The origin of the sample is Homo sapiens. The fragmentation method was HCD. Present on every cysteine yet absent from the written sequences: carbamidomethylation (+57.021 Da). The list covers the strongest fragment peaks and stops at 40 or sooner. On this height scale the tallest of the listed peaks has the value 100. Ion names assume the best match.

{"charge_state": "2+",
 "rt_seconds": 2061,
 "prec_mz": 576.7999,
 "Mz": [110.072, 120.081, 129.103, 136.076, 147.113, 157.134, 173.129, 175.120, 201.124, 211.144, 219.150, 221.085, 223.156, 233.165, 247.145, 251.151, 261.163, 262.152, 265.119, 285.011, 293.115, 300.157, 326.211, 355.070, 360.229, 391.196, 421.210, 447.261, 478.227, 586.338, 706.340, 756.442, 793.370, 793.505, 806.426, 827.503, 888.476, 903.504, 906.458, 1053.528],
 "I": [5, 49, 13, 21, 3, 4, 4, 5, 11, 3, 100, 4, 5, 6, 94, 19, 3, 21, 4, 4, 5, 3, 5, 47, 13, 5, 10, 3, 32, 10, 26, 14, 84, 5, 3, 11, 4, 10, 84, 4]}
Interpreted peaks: 175.120: y1, 262.152: y2, 391.196: y3, 478.227: y4, 706.340: y6, 793.370: y7, 906.458: y8, 1053.528: y9, 247.145: b2, 360.229: b3, 447.261: b4, 219.150: a2, 173.129: int. LS-CO, 201.124: int. LS, 233.165: int. FL-CO, 261.163: int. FL, 120.081: imm F
Interpretation: VFLSEVSESR
Match probability: 0.99
Modifications: none | Mass error: +2.6 ppm | Share of listed intensity explained: 72% | From protein: Volume-regulated anion channel subunit LRRC8E (LRRC8E, Q6NSJ5) | Species: Homo sapiens | Neutral mass: 1151.585 Da | Order taken from the database: E5-V6